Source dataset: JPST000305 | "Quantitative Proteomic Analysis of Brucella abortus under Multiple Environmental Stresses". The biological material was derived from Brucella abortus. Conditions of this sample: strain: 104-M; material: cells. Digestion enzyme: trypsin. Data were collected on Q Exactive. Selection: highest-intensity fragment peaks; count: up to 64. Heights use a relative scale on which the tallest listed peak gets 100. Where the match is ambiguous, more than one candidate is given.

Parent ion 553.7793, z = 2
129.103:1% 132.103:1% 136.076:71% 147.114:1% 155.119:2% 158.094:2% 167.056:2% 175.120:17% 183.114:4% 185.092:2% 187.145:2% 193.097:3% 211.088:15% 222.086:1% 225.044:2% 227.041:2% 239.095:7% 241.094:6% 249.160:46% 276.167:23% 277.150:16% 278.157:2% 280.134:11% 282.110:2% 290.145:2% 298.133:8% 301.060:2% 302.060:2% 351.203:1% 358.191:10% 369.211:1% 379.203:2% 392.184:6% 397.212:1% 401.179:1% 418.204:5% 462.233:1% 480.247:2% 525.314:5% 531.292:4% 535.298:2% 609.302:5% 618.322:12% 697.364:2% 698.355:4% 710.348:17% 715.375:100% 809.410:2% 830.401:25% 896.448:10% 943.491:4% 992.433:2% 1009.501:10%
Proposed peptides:
1) YLDPSIQDR [99%]
PTMs: none | Molecular formula: C48H75N13O17 | Theoretical neutral mass: 1105.5404 Da | Precursor mass error: +3.3 ppm | Share of listed intensity explained: 67% | Backbone bonds with an ion: 8 of 8 | Source protein: Conserved domain protein (BruAb2_0638, Q577Y5)
Peak labels:
175.120  y1
290.145  y2
418.204  y3
531.292  y4
618.322  y5
715.375  y6
358.191  y6^2+
830.401  y7
943.491  y8
277.150  b2
392.184  b3
158.094  y1-NH3
401.179  y3-NH3
697.364  y6-H2O
698.355  y6-NH3
249.160  a2
185.092  internal-PS
136.076  imm. Y